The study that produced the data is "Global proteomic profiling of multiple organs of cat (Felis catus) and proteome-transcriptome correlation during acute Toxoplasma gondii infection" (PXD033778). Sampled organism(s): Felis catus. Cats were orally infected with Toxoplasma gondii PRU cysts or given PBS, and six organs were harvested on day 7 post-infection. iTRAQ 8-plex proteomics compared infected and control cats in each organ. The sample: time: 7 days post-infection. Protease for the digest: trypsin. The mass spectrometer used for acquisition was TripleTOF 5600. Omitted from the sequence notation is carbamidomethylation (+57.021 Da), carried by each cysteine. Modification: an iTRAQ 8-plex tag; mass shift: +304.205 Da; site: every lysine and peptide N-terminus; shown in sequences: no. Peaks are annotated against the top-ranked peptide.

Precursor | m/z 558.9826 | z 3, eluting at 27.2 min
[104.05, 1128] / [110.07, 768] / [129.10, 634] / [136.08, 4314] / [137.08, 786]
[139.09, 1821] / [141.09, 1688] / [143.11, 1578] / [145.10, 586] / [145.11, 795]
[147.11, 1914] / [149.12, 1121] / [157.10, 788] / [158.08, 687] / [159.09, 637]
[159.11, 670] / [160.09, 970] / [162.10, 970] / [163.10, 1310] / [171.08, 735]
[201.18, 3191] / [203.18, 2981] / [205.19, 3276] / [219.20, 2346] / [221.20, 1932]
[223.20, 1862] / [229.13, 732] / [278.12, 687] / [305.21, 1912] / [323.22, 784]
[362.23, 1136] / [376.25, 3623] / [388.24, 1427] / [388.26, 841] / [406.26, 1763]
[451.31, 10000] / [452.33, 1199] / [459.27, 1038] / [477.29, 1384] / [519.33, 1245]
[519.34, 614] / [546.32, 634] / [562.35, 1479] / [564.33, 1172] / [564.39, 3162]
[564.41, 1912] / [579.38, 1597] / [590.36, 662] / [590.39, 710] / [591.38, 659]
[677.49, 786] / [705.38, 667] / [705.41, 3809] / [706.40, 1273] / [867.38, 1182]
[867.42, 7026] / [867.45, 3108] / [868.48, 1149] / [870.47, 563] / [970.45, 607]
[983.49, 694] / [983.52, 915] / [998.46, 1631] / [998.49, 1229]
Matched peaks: 451.31 [y1]; 564.39 [y2]; 677.49 [y3]; 376.25 [b1]; 477.29 [b2]; 564.33 [b3]; 867.42 [b6]; 998.49 [b7]; 459.27 [b2-18]; 546.32 [b3-18]; 104.05 [M immonium]; 305.21 [intact tag]
First choice: ATSTSDMLLK
Probability: 0.90
Calculated mass: 1673.9483 Da; Explained intensity: 32%; Bonds covered: 7 of 9; Order not fixed by the main ion series: T4-D6